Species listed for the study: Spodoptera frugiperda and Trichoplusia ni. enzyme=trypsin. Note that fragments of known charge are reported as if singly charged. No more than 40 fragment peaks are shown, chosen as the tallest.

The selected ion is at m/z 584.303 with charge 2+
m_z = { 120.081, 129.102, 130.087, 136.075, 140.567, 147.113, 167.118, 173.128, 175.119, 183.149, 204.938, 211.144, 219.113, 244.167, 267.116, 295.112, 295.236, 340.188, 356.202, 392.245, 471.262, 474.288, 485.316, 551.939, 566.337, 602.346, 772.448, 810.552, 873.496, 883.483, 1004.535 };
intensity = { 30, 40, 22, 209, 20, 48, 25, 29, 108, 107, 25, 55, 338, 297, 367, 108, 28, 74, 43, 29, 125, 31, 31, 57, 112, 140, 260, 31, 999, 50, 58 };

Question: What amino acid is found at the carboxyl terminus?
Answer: It is arginine (R).

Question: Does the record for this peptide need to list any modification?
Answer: No, nothing to report.

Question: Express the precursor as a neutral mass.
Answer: Mass (neutral) 1166.591 Da, computed as (m/z − 1.00728) × 2.

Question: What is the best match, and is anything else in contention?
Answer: YMTGLQWLR
Match probability: 99%
Other contenders: none

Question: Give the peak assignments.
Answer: 873.496 = y7 | 267.116 = a2 | 772.448 = y6 | 136.075 = Imm-Y | 602.346 = y4 | 295.112 = b2 | 175.119 = y1 | 1004.535 = y8 | 474.288 = y3

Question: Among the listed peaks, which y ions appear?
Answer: y1, y3, y4, y6, y7 and y8.

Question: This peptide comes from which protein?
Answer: Protein flightless-1 (LOC118268987, A0A9R0F3I9, Spodoptera frugiperda), residues 31 to 39 (not unique: other genes encoding it, 2).

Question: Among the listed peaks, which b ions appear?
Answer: b2.